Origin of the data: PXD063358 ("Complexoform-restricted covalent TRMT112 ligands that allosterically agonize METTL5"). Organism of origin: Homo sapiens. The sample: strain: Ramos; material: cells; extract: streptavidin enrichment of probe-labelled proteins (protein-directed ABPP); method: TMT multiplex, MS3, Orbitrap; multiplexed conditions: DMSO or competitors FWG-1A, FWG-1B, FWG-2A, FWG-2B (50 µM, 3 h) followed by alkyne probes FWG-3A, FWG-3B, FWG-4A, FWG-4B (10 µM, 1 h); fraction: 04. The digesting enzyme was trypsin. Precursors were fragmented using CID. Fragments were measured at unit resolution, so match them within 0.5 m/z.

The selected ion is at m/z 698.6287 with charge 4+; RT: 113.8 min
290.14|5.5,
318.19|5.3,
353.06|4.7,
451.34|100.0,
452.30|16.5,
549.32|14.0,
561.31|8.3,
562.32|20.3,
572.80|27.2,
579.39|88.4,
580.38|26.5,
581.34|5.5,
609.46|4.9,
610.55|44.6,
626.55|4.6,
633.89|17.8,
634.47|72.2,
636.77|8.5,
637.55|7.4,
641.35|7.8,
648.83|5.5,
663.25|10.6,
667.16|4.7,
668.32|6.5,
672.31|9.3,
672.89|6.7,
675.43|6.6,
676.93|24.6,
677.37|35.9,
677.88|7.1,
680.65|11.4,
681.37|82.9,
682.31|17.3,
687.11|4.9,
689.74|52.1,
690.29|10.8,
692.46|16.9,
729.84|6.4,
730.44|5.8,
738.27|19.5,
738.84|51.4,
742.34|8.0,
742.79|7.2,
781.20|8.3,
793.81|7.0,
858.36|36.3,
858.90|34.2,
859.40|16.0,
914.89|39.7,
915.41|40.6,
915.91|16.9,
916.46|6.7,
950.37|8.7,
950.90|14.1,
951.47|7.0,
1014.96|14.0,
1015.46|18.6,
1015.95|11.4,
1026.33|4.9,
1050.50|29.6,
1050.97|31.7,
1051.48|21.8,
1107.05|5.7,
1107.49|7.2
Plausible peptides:
1. (tmtpro)-EDVRPEEIADQELAEALQK(tmtpro) (0.99)
Error: -1.4 ppm
Share of listed intensity explained: 34%
Backbone bonds with an ion: 11 of 18
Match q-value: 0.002
From protein: Protein DDI1 homolog 2 (DDI2, Q5TDH0)
Residues: 371-389
Peak labels:
290.14|5.5 "n/a",
318.19|5.3 "n/a",
353.06|4.7 "n/a",
451.34|100.0 "y1",
452.30|16.5 "y1 isotope",
549.32|14.0 "b2",
561.31|8.3 "y2-H2O",
562.32|20.3 "y2-NH3",
572.80|27.2 "n/a",
579.39|88.4 "y2",
580.38|26.5 "n/a",
581.34|5.5 "n/a",
609.46|4.9 "n/a",
610.55|44.6 "n/a",
626.55|4.6 "n/a",
633.89|17.8 "n/a",
634.47|72.2 "n/a",
636.77|8.5 "b8^2",
637.55|7.4 "n/a",
641.35|7.8 "n/a",
648.83|5.5 "n/a",
663.25|10.6 "n/a",
667.16|4.7 "n/a",
668.32|6.5 "n/a",
672.31|9.3 "b9^2",
672.89|6.7 "n/a",
675.43|6.6 "y3-NH3",
676.93|24.6 "n/a",
677.37|35.9 "n/a",
677.88|7.1 "n/a",
680.65|11.4 "n/a",
681.37|82.9 "n/a",
682.31|17.3 "n/a",
687.11|4.9 "n/a",
689.74|52.1 "n/a",
690.29|10.8 "n/a",
692.46|16.9 "y3",
729.84|6.4 "b10^2",
730.44|5.8 "n/a",
738.27|19.5 "n/a",
738.84|51.4 "n/a",
742.34|8.0 "n/a",
742.79|7.2 "n/a",
781.20|8.3 "n/a",
793.81|7.0 "n/a",
858.36|36.3 "b12^2",
858.90|34.2 "n/a",
859.40|16.0 "n/a",
914.89|39.7 "n/a",
915.41|40.6 "b13^2",
915.91|16.9 "n/a",
916.46|6.7 "n/a",
950.37|8.7 "n/a",
950.90|14.1 "b14^2",
951.47|7.0 "n/a",
1014.96|14.0 "n/a",
1015.46|18.6 "b15^2",
1015.95|11.4 "n/a",
1026.33|4.9 "n/a",
1050.50|29.6 "n/a",
1050.97|31.7 "b16^2",
1051.48|21.8 "n/a",
1107.05|5.7 "b17^2",
1107.49|7.2 "n/a"